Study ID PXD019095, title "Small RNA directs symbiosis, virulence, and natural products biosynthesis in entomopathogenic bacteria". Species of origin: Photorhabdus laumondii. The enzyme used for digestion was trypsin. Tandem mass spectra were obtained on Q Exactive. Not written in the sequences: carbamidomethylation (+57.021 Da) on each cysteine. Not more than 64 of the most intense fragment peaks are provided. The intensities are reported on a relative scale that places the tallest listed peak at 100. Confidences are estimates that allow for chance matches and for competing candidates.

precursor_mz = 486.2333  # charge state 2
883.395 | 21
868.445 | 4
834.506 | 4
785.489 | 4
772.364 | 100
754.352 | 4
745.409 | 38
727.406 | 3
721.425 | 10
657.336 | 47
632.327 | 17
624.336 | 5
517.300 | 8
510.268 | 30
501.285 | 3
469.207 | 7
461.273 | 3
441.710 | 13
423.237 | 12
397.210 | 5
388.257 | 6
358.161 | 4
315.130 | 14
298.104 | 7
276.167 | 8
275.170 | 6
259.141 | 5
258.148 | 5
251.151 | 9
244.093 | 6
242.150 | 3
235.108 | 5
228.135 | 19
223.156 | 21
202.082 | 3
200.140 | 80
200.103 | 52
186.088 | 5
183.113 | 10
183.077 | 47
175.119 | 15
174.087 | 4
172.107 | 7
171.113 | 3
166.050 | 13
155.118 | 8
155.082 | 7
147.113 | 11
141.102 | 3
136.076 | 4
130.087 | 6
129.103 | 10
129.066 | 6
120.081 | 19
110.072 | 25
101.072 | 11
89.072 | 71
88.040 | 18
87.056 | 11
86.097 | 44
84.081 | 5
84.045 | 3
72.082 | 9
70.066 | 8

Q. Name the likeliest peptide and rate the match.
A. AQDFSFTR (99%)

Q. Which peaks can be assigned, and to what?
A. 175.119 y1 | 276.167 y2 | 423.237 y3 | 510.268 y4 | 657.336 y5 | 772.364 y6 | 200.103 b2 | 315.130 b3 | 259.141 y2-NH3 | 754.352 y6-H2O | 883.395 y7-NH3 | 441.710 y7-H2O++ | 183.077 b2-NH3 | 298.104 b3-NH3 | 172.107 a2 | 235.108 FS internal | 244.093 QD internal | 84.045 immonium Q-NH3 | 88.040 immonium D | 101.072 immonium Q | 120.081 immonium F

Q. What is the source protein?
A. Helix-turn-helix transcriptional regulator (GPY51_20120, A0A6L9JP11), residues 126 to 133; it is shared, with other genes numbering 6.

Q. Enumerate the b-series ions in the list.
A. b2 and b3.